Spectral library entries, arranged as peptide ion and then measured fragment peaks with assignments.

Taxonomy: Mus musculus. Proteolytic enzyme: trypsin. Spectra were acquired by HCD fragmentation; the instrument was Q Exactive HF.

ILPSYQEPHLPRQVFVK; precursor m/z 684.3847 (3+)
101.071 = 0.24 [Imm-Q]
110.072 = 0.49 [Imm-H]
120.081 = 0.31 [Imm-F]
129.102 = 0.58 [y1-H2O]
130.086 = 0.40 [y1-NH3]
136.076 = 0.31 [Imm-Y]
147.113 = 0.67 [y1]
157.097 = 0.26
173.128 = 0.49
185.092 = 0.36
199.180 = 1.00 [a2]
201.123 = 0.34
215.139 = 0.16
217.244 = 0.46
218.150 = 0.19
227.176 = 0.29 [b2]
243.133 = 0.14
260.197 = 0.25
275.170 = 0.16
383.190 = 0.41
383.698 = 0.25
384.683 = 0.15
503.760 = 0.22
521.796 = 0.18
603.299 = 0.37
605.253 = 0.20 [int PSYQE]
608.996 = 0.87 [y15+++]
610.866 = 0.52 [y10++]
628.311 = 0.23
656.311 = 0.25
671.311 = 0.14
675.392 = 0.16 [y11++]
679.359 = 0.18
716.872 = 0.16
727.888 = 0.14
730.398 = 0.14
730.896 = 0.17 [y12-NH3++]
739.418 = 0.19 [y12++]
739.921 = 0.21 [y12++ M+1]
765.368 = 0.31
766.392 = 0.22
784.906 = 0.16
790.399 = 0.36
800.402 = 0.14
820.946 = 0.38 [y13++]
826.434 = 0.18
832.097 = 0.17
840.435 = 0.19
864.463 = 0.73 [y14++]
869.448 = 0.19
873.533 = 0.44 [y7]
875.111 = 0.15
888.425 = 0.27
896.927 = 0.29
899.405 = 0.35
912.510 = 0.29
912.991 = 0.69 [y15++]
913.494 = 0.93 [y15++ M+1]
926.454 = 0.17
975.468 = 0.22
1046.490 = 0.20
1141.527 = 0.18
1164.615 = 0.16
1220.724 = 0.36 [y10]
Match confidence: 99%

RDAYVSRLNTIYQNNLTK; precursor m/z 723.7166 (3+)
101.071 = 0.08 [Imm-Q]
102.055 = 0.16
105.066 = 0.10
110.072 = 0.18
129.102 = 0.57 [y1-H2O]
130.086 = 0.44 [y1-NH3]
136.076 = 0.27 [Imm-Y]
147.113 = 1.00 [y1]
173.128 = 0.20
201.123 = 0.13
215.139 = 0.11
216.098 = 0.15
216.274 = 0.21
216.298 = 0.39
216.324 = 0.11
230.150 = 0.08 [y2-H2O]
240.134 = 0.11
248.161 = 0.36 [y2]
258.144 = 0.28
272.133 = 0.08 [b2]
276.155 = 0.24
301.333 = 0.18
302.079 = 0.14
347.192 = 0.33
373.119 = 0.25
476.231 = 0.09
485.740 = 0.12
550.260 = 0.20
563.283 = 0.09
572.816 = 0.17
634.320 = 0.10
645.351 = 0.38 [b11++]
669.340 = 0.08
700.360 = 0.09 [y6-NH3]
706.352 = 0.09
712.032 = 0.09
714.357 = 0.27
714.844 = 0.23
717.715 = 0.22 [parent-H2O+++]
718.043 = 0.52 [parent-NH3+++]
726.881 = 0.20 [b12++]
727.381 = 0.21 [b12++ M+1]
790.914 = 0.29 [b13++]
842.417 = 0.17
847.937 = 0.25 [b14++]
890.953 = 0.10
896.437 = 0.10 [b15-NH3++]
904.954 = 0.54 [b15++]
938.425 = 0.08
945.394 = 0.14
947.497 = 0.30
961.504 = 0.25
961.991 = 0.17
970.477 = 0.27
990.004 = 0.14
998.010 = 0.09 [y17-H2O++]
998.520 = 0.12 [y17-NH3++]
1003.515 = 0.09 [b17-NH3++]
1012.015 = 0.17 [b17++]
1099.520 = 0.41
1170.558 = 0.38
1230.586 = 0.17
1299.602 = 0.52
1317.604 = 0.10
Match confidence: 99%

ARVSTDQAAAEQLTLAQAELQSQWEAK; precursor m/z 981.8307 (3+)
101.071 = 0.31 [Imm-Q]
110.071 = 0.56
120.081 = 0.28
129.102 = 0.31 [y1-H2O]
147.113 = 0.54 [y1]
175.109 = 0.25
200.104 = 0.24 [int QA]
201.088 = 0.24 [int AE]
215.140 = 0.24 [int LT]
218.150 = 0.62 [y2]
244.166 = 0.23
301.328 = 0.61
325.187 = 0.28
329.145 = 0.26 [int AEQ]
329.183 = 0.29 [y3-H2O]
347.193 = 0.33 [y3]
450.731 = 0.31 [b9++]
486.252 = 0.27 [b10++]
533.271 = 0.62 [y4]
550.773 = 0.28 [b11++]
614.797 = 0.41 [b12++]
630.320 = 0.27 [b6]
661.332 = 0.32 [y5]
671.342 = 0.35 [b13++]
712.858 = 0.77 [b14-H2O++]
721.867 = 0.39 [b14++]
748.362 = 1.00 [y6]
829.413 = 0.57 [b8]
835.062 = 0.28
835.395 = 0.52
858.747 = 0.62
859.406 = 0.81 [y7-NH3]
876.424 = 0.61 [y7]
900.459 = 0.69 [b9]
907.766 = 0.26
908.425 = 0.38
913.472 = 0.26 [b18++]
927.449 = 0.29
941.121 = 0.59
968.457 = 0.22
971.491 = 0.74 [b10]
972.510 = 0.40
972.983 = 0.23
973.478 = 0.33
977.240 = 0.25
977.495 = 0.44
989.505 = 0.77 [y8]
1004.146 = 0.25
1078.853 = 0.68
1100.528 = 0.75 [b11]
1101.518 = 0.43 [y9-NH3]
1116.873 = 0.37
1118.546 = 0.85 [y9]
1133.026 = 0.36
1177.564 = 0.28
1183.560 = 0.36
1189.591 = 0.90 [y10]
1190.580 = 0.47
1228.602 = 0.45 [b12]
1300.612 = 0.35 [y11-NH3]
1317.650 = 0.60 [y11]
1341.678 = 0.32 [b13]
1388.673 = 0.65 [y12]
1442.710 = 0.22 [b14]
Match confidence: 99%